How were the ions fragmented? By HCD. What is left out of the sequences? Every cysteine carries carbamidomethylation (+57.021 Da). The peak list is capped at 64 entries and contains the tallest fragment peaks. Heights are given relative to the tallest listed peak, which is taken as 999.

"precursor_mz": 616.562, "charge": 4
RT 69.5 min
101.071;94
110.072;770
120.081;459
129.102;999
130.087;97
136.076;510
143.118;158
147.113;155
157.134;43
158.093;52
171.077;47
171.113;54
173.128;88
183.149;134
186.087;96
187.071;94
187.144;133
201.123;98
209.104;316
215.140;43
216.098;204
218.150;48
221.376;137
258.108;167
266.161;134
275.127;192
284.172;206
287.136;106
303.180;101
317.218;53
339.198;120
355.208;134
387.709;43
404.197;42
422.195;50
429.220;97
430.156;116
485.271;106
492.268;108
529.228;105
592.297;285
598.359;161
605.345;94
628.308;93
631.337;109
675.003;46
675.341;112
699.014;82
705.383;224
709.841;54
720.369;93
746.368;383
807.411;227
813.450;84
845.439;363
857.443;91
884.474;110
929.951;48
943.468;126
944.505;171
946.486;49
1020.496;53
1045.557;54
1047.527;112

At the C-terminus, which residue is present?
Lysine [K].

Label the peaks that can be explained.
y1-H2O = 129.102, immonium H = 110.072, immonium Y = 136.076, immonium F = 120.081, y7 = 746.368, y8 = 845.439, b5 = 592.297, b6 = 705.383, int. SQ = 216.098, b2 = 275.127, y9 = 944.505, int. LG-CO = 143.118, y1 = 147.113, int. DENA = 430.156, y6 = 631.337, y5-NH3 = 485.271, y2-NH3 = 201.123, y1-NH3 = 130.087, int. NA = 186.087, immonium Q = 101.071, b11++ = 628.308, y10 = 1045.557, b12++ = 709.841, int. LG = 171.113, y3 = 317.218, int. NA-CO = 158.093, b3 = 422.195, y2 = 218.150, b7-H2O++ = 387.709

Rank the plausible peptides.
HHFLGISTFSQYTVVDENAVAK [confident, 99%]

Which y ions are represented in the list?
y1, y2, y3, y6, y7, y8, y9 and y10.